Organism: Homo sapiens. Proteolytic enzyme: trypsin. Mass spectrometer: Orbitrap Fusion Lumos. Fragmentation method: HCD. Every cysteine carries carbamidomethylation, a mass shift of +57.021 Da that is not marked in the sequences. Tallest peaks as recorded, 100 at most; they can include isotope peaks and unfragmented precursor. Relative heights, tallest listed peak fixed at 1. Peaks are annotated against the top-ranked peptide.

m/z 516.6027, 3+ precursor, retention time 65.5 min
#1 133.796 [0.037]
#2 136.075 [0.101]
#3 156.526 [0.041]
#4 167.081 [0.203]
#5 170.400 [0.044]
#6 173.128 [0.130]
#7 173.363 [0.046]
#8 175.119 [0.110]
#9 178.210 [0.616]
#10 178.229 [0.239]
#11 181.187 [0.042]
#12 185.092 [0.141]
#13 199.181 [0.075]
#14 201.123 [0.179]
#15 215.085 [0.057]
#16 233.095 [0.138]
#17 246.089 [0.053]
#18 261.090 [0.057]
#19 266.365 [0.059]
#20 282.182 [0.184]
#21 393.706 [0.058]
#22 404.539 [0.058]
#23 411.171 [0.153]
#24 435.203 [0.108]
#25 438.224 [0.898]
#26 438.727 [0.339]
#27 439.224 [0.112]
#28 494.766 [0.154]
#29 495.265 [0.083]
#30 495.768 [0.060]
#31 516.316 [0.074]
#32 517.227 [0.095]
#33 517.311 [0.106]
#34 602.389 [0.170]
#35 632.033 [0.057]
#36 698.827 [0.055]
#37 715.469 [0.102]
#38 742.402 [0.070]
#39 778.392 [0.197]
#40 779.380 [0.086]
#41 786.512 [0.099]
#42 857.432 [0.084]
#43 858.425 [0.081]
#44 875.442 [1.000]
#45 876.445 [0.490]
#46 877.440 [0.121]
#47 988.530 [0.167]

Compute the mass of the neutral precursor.
Result 1546.786 Da; calc: (m/z − 1.00728) × 3.

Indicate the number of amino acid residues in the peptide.
The peptide has 12 residues.

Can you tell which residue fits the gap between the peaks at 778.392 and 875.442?
The step is 97.050; proline (P) has residue mass 97.053 and matches it.

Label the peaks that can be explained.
{"175.12": "y(1) +R", "435.20": "y(3) +ME", "778.39": "y(5) +TK[GG]", "875.44": "y(6) +P", "438.22": "y(6)++", "988.53": "y(7) +L", "494.77": "y(7)++", "261.09": "b(2) +EM", "857.43": "y(6)-H2O", "233.10": "a(2)", "173.13": "SL-CO internal", "201.12": "SL internal", "438.73": "y(6)++ isotope", "439.22": "y(6)++ 2nd isotope", "495.27": "y(7)++ isotope", "495.77": "y(7)++ 2nd isotope", "876.45": "y(6) isotope", "877.44": "y(6) 2nd isotope"}

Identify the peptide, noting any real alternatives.
EMVSLLPTK[GG]MER (confidence 99%)

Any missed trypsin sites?
Zero.

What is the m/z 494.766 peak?
m/z 494.766 is y(7)++: the last 7 residues (LPTKMER), charge 2+.

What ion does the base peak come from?
You are looking at y(6) at m/z 875.442, which corresponds to the last 6 residues (PTKMER), charge 1+.

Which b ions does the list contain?
b2.